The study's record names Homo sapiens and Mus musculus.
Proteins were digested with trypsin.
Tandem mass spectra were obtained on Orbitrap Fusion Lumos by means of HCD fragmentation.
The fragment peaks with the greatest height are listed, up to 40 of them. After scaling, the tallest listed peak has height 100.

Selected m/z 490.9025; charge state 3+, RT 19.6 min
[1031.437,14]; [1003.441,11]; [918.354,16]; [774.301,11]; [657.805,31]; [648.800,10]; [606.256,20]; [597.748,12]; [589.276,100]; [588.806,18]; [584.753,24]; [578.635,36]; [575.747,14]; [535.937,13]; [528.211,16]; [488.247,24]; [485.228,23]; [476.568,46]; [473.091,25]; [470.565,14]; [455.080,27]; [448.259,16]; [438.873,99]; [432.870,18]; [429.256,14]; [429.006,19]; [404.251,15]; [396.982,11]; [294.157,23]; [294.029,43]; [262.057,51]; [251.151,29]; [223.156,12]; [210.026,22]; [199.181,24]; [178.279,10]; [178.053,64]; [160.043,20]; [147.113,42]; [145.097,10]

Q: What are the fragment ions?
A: {"147.113": "y1 +K", "404.251": "y4 +GSL", "488.247": "y9(2+)", "589.276": "y11(2+) +SD", "657.805": "y12(2+) +H", "438.873": "y12(3+)", "294.157": "b2 +(carb)-LH", "606.256": "b11(2+)", "648.800": "y12-H2O(2+)", "597.748": "b11-NH3(2+)", "485.228": "precursor-NH3(3+)"}

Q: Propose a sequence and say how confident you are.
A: (carb)-LHSDQDRGDGSLK (prob. 85%)